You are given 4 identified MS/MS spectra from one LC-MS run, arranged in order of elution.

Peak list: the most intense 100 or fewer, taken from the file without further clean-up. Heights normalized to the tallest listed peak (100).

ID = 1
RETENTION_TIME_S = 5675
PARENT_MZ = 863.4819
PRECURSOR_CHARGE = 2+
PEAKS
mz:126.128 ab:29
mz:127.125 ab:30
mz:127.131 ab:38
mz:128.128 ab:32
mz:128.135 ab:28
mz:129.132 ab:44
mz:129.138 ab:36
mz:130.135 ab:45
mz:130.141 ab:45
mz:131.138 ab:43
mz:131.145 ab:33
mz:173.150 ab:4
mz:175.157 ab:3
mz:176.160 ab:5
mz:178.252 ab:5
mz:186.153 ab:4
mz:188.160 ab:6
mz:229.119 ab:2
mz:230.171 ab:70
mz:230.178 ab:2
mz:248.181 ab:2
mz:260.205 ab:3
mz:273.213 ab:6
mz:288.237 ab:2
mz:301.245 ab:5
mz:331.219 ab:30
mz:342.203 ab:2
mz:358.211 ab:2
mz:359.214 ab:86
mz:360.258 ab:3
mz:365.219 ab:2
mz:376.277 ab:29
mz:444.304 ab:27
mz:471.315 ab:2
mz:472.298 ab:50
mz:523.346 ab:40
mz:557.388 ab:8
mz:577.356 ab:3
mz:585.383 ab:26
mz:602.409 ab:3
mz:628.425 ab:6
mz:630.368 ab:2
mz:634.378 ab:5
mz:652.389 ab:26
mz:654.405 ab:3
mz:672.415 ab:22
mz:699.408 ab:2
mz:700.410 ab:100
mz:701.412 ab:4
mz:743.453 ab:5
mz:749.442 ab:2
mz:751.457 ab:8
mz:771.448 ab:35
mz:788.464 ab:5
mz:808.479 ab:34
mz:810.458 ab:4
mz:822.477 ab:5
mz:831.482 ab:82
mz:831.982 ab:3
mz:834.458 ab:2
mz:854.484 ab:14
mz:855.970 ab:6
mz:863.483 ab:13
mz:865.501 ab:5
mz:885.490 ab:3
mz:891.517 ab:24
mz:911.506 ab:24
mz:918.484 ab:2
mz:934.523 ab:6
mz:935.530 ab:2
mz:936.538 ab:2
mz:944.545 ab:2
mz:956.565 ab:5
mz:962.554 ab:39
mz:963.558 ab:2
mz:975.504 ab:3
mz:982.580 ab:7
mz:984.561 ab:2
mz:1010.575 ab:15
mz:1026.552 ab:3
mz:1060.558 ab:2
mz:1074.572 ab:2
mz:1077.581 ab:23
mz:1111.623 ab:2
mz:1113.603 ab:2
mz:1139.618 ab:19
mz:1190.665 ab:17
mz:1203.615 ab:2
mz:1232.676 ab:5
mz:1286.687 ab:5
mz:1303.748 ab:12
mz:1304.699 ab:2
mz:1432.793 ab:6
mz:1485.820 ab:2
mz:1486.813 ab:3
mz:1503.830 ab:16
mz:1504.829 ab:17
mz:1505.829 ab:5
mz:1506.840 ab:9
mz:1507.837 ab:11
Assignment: [TMT6plex]-EILDAM[Oxidation]GVEFK[TMT6plex]
Est. probability: 0.99
Could also be: nothing close
Elemental formula: C72[13C]8H130N14[15N]2O23S
Share of listed intensity explained: 86%
Cleavages seen: 10 of 10
Protein's organism: Desulfitobacterium hafniense
Measured neutral mass: 1724.949 Da
Fragment annotation: reporter ion at 126.13, reporter ion at 127.13, reporter ion at 127.13, reporter ion at 128.13, reporter ion at 128.14, reporter ion at 129.13, reporter ion at 129.14, reporter ion at 130.14, reporter ion at 130.14, reporter ion at 131.14, reporter ion at 131.15, LD internal at 229.12, cleaved tag at 230.17, a1+ at 331.22, ILD internal at 342.20, b1+ at 359.21, y1+ at 376.28, a2+ at 444.30, b2+ at 472.30, y2+ at 523.35, a3+ at 557.39, b3+ at 585.38, y3-H2O+ at 634.38, y3+ at 652.39, a4+ at 672.42, b4+ at 700.41, b4+ isotope at 701.41, a5+ at 743.45, y4+ at 751.46, b5+ at 771.45, y5+ at 808.48, p-CH4SO++ at 831.48, p-CH4SO++ isotope at 831.98, p-H2O++ at 854.48, p++ at 863.48, y6-CH4SO+ at 891.52, b7-CH4SO+ at 911.51, b6+ at 918.48, y7-CH4SO+ at 962.55, y7-CH4SO+ isotope at 963.56, b7+ at 975.50, b8-CH4SO+ at 1010.58, y7+ at 1026.55, b8+ at 1074.57, y8-CH4SO+ at 1077.58, b9-CH4SO+ at 1139.62, y9-CH4SO+ at 1190.67, b9+ at 1203.62, b10-CH4SO+ at 1286.69, y10-CH4SO+ at 1303.75

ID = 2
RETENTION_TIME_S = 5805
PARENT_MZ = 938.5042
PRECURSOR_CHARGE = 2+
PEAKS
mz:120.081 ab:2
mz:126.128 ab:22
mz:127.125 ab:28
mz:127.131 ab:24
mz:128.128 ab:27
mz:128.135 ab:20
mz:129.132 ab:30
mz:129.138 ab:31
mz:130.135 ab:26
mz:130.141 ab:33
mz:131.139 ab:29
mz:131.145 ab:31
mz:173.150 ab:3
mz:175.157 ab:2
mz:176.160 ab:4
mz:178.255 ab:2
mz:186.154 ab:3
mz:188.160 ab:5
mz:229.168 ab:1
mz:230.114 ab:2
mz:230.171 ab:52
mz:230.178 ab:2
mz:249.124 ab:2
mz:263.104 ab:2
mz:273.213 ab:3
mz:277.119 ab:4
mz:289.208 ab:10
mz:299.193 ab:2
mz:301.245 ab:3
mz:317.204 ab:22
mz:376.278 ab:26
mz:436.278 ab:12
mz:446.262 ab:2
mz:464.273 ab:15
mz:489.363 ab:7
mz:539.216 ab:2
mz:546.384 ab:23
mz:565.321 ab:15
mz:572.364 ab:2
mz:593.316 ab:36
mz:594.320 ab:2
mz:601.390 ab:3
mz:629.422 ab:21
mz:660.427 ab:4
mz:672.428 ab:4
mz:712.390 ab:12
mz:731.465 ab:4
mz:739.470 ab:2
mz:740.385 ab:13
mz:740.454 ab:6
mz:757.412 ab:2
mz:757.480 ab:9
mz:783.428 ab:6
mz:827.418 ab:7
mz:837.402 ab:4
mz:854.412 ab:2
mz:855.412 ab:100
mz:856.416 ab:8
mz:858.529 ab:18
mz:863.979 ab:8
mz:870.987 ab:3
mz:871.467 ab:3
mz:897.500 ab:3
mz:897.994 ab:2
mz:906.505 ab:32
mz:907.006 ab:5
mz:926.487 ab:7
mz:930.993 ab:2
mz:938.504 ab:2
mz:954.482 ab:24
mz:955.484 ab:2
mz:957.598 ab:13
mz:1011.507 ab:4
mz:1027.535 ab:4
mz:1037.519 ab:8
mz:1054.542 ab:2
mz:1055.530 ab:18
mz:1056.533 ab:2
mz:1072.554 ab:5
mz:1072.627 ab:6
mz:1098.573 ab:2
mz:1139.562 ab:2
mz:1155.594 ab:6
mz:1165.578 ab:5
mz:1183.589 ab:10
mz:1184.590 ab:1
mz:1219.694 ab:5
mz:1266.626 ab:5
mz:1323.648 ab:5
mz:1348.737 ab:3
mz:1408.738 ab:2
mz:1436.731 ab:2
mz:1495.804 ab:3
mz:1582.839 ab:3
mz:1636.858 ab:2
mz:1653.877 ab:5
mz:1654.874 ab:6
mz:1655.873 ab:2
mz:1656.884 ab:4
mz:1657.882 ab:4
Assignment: [TMT6plex]-SFEFDVTQM[Oxidation]GLK[TMT6plex]
Est. probability: 0.99
Could also be: nothing close
Elemental formula: C79[13C]8H136N16[15N]2O25S
Share of listed intensity explained: 88%
Cleavages seen: 11 of 11
Protein's organism: Desulfitobacterium hafniense
Measured neutral mass: 1874.994 Da
Fragment annotation: immonium F at 120.08, reporter ion at 126.13, reporter ion at 127.13, reporter ion at 127.13, reporter ion at 128.13, reporter ion at 128.14, reporter ion at 129.13, reporter ion at 129.14, reporter ion at 130.14, reporter ion at 130.14, reporter ion at 131.14, reporter ion at 131.15, TQ internal at 230.11, cleaved tag at 230.17, FE-CO internal at 249.12, FD internal at 263.10, FE internal at 277.12, a1+ at 289.21, b1+ at 317.20, y1+ at 376.28, a2+ at 436.28, b2-H2O+ at 446.26, b2+ at 464.27, y2+ at 489.36, FEFD internal at 539.22, y3+ at 546.38, a3+ at 565.32, b3+ at 593.32, b3+ isotope at 594.32, y4-CH4SO+ at 629.42, a4+ at 712.39, b4+ at 740.39, y5-CH4SO+ at 757.48, a5+ at 827.42, b5-H2O+ at 837.40, b5+ at 855.41, b5+ isotope at 856.42, y6-CH4SO+ at 858.53, p-CH4SO++ at 906.51, p-CH4SO++ isotope at 907.01, a6+ at 926.49, p++ at 938.50, b6+ at 954.48, b6+ isotope at 955.48, y7-CH4SO+ at 957.60, a7+ at 1027.54, b7-H2O+ at 1037.52, b7+ at 1055.53, b7+ isotope at 1056.53, y8-CH4SO+ at 1072.63, a8+ at 1155.59, b8-H2O+ at 1165.58, b8+ at 1183.59, b8+ isotope at 1184.59, y9-CH4SO+ at 1219.69, b9-CH4SO+ at 1266.63, b10-CH4SO+ at 1323.65, y10-CH4SO+ at 1348.74, b11-CH4SO+ at 1436.73, y11-CH4SO+ at 1495.80

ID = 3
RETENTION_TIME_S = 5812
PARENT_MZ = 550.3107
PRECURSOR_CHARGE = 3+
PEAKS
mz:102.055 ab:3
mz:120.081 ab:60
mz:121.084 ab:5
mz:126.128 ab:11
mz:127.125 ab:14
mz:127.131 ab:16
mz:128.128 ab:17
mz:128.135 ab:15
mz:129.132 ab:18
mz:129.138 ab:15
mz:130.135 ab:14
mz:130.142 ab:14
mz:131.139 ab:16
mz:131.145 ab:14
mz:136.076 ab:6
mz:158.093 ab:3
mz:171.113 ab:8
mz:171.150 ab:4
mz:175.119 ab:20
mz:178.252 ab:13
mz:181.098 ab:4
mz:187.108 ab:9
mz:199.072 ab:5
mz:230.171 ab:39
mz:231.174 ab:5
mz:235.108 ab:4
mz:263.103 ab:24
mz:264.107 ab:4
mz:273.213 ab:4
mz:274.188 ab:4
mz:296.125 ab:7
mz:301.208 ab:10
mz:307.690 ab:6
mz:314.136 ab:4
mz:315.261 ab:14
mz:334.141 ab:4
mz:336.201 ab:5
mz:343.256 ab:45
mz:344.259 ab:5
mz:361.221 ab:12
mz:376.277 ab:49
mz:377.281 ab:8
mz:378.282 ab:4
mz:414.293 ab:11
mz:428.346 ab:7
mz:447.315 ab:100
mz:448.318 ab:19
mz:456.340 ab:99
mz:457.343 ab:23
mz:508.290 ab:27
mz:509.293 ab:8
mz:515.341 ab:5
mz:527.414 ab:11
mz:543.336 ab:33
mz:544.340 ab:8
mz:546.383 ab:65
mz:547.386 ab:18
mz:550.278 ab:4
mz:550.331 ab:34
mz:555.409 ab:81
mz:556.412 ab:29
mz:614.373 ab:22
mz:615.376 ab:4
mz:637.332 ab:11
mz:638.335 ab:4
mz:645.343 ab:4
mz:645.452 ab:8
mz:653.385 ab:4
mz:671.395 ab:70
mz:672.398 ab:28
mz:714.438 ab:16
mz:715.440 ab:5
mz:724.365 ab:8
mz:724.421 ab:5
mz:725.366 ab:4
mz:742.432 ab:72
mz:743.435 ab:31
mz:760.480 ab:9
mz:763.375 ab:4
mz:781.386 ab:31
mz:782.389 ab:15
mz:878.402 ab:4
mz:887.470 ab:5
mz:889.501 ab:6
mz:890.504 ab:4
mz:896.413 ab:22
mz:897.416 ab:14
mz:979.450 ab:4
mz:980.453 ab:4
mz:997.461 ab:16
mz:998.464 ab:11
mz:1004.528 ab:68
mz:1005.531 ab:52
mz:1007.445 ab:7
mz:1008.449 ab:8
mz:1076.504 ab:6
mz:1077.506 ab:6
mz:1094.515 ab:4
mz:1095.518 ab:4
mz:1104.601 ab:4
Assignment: [TMT6plex]-ILVPTDGSEFSVR
Est. probability: 0.99
Could also be: nothing close
Elemental formula: C71[13C]4H122N17[15N]O23
Share of listed intensity explained: 49%
Cleavages seen: 12 of 12
Protein's organism: Desulfitobacterium hafniense
Measured neutral mass: 1647.910 Da
Fragment annotation: immonium E at 102.06, immonium F at 120.08, immonium F isotope at 121.08, reporter ion at 126.13, reporter ion at 127.13, reporter ion at 127.13, reporter ion at 128.13, reporter ion at 128.14, reporter ion at 129.13, reporter ion at 129.14, reporter ion at 130.14, reporter ion at 130.14, reporter ion at 131.14, reporter ion at 131.15, y1-NH3+ at 158.09, y1+ at 175.12, cleaved tag at 230.17, cleaved tag isotope at 231.17, y2+ at 274.19, PTD-H2O internal at 296.13, PTD internal at 314.14, a1+ at 315.26, b1+ at 343.26, b1+ isotope at 344.26, y3+ at 361.22, a2+ at 428.35, b2+ at 456.34, b2+ isotope at 457.34, y4+ at 508.29, y4+ isotope at 509.29, a3+ at 527.41, b3+ at 555.41, b3+ isotope at 556.41, y5+ at 637.33, y5+ isotope at 638.34, y6+ at 724.37, y6+ isotope at 725.37, y7-H2O+ at 763.38, y7+ at 781.39, y7+ isotope at 782.39, y8-H2O+ at 878.40, y8+ at 896.41, y8+ isotope at 897.42, y9-H2O+ at 979.45, y9-H2O+ isotope at 980.45, y9+ at 997.46, y9+ isotope at 998.46, y10-H2O+ at 1076.50, y10-H2O+ isotope at 1077.51, y10+ at 1094.52, y10+ isotope at 1095.52

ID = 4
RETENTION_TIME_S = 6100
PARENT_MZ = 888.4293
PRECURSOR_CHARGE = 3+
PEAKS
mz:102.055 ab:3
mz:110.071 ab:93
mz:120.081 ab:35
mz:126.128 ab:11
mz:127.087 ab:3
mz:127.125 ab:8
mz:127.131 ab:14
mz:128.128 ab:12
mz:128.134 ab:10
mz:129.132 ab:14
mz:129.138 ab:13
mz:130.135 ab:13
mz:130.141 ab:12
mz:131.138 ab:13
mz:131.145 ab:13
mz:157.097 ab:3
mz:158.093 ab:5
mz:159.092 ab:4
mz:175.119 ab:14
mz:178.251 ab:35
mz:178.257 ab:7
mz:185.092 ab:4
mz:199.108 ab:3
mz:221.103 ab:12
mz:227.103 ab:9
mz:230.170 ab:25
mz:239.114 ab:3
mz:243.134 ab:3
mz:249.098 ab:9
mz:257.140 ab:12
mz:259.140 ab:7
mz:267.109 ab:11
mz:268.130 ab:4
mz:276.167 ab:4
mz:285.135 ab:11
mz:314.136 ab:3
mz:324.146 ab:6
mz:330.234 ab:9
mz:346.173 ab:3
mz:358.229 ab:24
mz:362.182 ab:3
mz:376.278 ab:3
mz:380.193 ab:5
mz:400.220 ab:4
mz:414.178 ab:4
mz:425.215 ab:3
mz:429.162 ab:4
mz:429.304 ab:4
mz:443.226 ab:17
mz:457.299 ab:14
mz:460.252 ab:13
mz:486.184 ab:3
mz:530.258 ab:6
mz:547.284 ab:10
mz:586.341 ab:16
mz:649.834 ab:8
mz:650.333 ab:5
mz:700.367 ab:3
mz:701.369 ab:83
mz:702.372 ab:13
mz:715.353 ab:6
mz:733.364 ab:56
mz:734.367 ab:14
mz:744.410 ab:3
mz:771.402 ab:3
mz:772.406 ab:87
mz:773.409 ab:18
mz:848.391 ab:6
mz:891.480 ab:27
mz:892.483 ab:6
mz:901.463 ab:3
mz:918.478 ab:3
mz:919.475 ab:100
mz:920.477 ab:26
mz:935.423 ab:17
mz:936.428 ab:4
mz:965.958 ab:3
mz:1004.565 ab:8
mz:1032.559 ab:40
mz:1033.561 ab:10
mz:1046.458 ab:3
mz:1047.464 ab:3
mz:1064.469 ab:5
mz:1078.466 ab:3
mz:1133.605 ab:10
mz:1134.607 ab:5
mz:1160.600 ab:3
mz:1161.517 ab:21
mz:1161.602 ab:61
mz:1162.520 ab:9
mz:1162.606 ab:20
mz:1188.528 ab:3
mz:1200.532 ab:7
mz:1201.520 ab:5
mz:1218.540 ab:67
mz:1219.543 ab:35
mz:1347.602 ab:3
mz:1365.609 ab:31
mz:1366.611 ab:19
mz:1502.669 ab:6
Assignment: [TMT6plex]-QVEDAFLEHFGPESDWSPSTR
Est. probability: 0.99
Could also be: nothing close
Elemental formula: C116[13C]4H172N29[15N]O39
Share of listed intensity explained: 94%
Cleavages seen: 19 of 20
Protein's organism: Desulfitobacterium hafniense
Measured neutral mass: 2662.266 Da
Fragment annotation: immonium E at 102.06, immonium H at 110.07, immonium F at 120.08, reporter ion at 126.13, reporter ion at 127.13, reporter ion at 127.13, reporter ion at 128.13, reporter ion at 128.13, reporter ion at 129.13, reporter ion at 129.14, reporter ion at 130.14, reporter ion at 130.14, reporter ion at 131.14, reporter ion at 131.15, SP-CO internal at 157.10, y1-NH3+ at 158.09, immonium W at 159.09, y1+ at 175.12, SP internal at 185.09, PE-CO internal at 199.11, PE internal at 227.10, cleaved tag at 230.17, EH-CO internal at 239.11, LE internal at 243.13, EH-H2O internal at 249.10, HF-CO internal at 257.14, y2-NH3+ at 259.14, EH internal at 267.11, y2+ at 276.17, HF internal at 285.14, PES internal at 314.14, a1+ at 330.23, y3-NH3+ at 346.17, b1+ at 358.23, LEH-H2O internal at 362.18, LEH internal at 380.19, EHF internal at 414.18, PESD internal at 429.16, a2+ at 429.30, y4-NH3+ at 443.23, b2+ at 457.30, y4+ at 460.25, y5-NH3+ at 530.26, y5+ at 547.28, b3+ at 586.34, b9++ at 649.83, b9++ isotope at 650.33, b4+ at 701.37, b4+ isotope at 702.37, y6-H2O+ at 715.35, y6+ at 733.36, y6+ isotope at 734.37, a5+ at 744.41, b5+ at 772.41, b5+ isotope at 773.41, y7+ at 848.39, a6+ at 891.48, a6+ isotope at 892.48, b6-H2O+ at 901.46, b6+ at 919.48, b6+ isotope at 920.48, y8+ at 935.42, y8+ isotope at 936.43, b15++ at 965.96, a7+ at 1004.57, b7+ at 1032.56, b7+ isotope at 1033.56, y9-H2O+ at 1046.46, y9-H2O+ isotope at 1047.46, y9+ at 1064.47, a8+ at 1133.61, a8+ isotope at 1134.61, y10+ at 1161.52, b8+ at 1161.60, y10+ isotope at 1162.52, b8+ isotope at 1162.61, y11-H2O+ at 1200.53, y11-NH3+ at 1201.52, y11+ at 1218.54, y11+ isotope at 1219.54, y12-H2O+ at 1347.60, y12+ at 1365.61, y12+ isotope at 1366.61, y13+ at 1502.67

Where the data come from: The sample was prepared from Desulfitobacterium hafniense DCB-2. Experimental condition: strain: DCB-2; material: cells; extract: OFF-Gel peptide fraction; fraction: 01. Digested with trypsin. Run on Orbitrap Fusion Lumos, fragmented with HCD.